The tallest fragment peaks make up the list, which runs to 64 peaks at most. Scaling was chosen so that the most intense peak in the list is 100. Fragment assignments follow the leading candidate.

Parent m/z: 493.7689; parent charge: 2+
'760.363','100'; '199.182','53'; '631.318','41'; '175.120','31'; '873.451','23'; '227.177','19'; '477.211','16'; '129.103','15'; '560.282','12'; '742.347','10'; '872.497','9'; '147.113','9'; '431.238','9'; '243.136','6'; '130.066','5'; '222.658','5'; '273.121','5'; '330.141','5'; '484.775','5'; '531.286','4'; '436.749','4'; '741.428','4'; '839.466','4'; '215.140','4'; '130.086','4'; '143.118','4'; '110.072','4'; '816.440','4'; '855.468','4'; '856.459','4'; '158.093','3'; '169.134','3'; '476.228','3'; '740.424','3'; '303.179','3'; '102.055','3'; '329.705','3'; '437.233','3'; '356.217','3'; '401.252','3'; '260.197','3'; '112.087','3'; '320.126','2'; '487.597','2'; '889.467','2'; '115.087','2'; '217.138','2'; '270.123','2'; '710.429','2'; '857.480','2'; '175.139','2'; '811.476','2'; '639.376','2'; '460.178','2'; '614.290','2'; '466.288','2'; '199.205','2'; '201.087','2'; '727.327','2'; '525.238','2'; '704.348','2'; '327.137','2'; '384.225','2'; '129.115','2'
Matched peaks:
* 102.055 = imm(E)
* 112.087 = imm(R-NH3)
* 129.115 = imm(R)
* 158.093 = y1-NH3
* 175.120 = y1
* 199.182 = a2
* 201.087 = internal EA
* 215.140 = internal LE-CO
* 227.177 = b2
* 243.136 = internal LE
* 303.179 = y2
* 356.217 = b3
* 431.238 = y3
* 560.282 = y4
* 614.290 = y5-NH3
* 631.318 = y5
* 742.347 = y6-H2O
* 760.363 = y6
* 873.451 = y7
Proposed peptide: LLEAEQQR
Confidence: very strong
Intensity explained: 65% | Backbone bonds with an ion: 7 of 7 | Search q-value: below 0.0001 | Taxon: Acididesulfobacillus acetoxydans | Neutral mass: 985.523 Da | Stretches of unproven order: none

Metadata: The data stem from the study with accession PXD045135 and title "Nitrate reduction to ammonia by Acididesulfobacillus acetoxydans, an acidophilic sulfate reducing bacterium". Species of origin: Acididesulfobacillus acetoxydans. Experimental condition: strain: DSM 29876; material: cells; medium: anoxic basal medium with glycerol and yeast extract; time: mid-exponential phase; treatment: nitrate as electron acceptor (20 mM nitrate). The protease used was trypsin. Tandem mass spectra were obtained on Orbitrap Exploris 480 by means of HCD fragmentation.